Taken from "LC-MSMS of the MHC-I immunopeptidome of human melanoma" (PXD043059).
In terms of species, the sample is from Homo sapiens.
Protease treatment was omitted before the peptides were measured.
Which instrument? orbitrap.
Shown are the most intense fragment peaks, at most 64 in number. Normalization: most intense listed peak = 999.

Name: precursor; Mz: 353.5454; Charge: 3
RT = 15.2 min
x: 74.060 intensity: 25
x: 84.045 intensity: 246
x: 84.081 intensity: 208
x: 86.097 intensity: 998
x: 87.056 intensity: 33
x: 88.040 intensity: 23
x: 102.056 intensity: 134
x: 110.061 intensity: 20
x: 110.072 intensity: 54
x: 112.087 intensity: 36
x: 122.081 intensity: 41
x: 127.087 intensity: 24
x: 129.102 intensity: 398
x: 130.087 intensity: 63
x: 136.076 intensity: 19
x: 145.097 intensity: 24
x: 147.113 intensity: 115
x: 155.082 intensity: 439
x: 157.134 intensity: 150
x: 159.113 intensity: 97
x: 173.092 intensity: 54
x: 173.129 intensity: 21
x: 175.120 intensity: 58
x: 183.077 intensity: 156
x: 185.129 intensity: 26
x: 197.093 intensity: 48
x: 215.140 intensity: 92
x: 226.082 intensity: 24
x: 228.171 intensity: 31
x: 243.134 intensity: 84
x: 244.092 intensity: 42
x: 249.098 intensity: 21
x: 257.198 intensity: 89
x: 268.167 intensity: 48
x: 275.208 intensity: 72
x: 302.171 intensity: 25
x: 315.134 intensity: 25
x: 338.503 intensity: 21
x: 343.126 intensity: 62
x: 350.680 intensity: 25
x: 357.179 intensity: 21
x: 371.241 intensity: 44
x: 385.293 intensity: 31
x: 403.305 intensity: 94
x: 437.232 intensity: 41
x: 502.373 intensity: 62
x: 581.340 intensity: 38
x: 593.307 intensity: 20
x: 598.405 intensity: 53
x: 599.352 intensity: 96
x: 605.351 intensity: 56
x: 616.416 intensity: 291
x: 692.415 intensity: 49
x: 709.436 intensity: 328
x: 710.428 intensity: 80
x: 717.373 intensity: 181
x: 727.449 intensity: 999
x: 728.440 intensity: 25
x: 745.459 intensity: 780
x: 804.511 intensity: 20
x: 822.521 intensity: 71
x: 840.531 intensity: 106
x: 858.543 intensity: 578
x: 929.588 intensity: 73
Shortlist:
* EAIENVKKK, secure
PTMs: none
Chemical formula: C46H83N13O15
Monoisotopic mass: 1057.6132 Da
Error: +1.1 ppm
Explained intensity: 73%
Bond coverage: 8 of 8
Source protein: Pseudouridylate synthase PUS7L (PUS7L, Q9H0K6)
Taxon: Homo sapiens
Residues whose order the peaks leave open: none
Peak annotations: 74.060 y(1)^2, 84.045 imm(E-H2O), 84.081 imm(K-NH3), 86.097 imm(L/I), 87.056 imm(N), 102.056 a(1), 129.102 y(1)-H2O, 130.087 y(1)-NH3, 147.113 y(1), 157.134 internal AI-CO, 173.092 a(2), 183.077 b(2)-H2O, 185.129 internal AI, 215.140 internal IE-CO, 226.082 internal EN-H2O, 228.171 internal VK, 243.134 internal IE, 244.092 internal EN, 257.198 y(2)-H2O, 275.208 y(2), 357.179 internal IEN, 385.293 y(3)-H2O, 403.305 y(3), 502.373 y(4), 616.416 y(5), 727.449 y(6)-H2O, 745.459 y(6), 840.531 y(7)-H2O, 858.543 y(7), 929.588 y(8)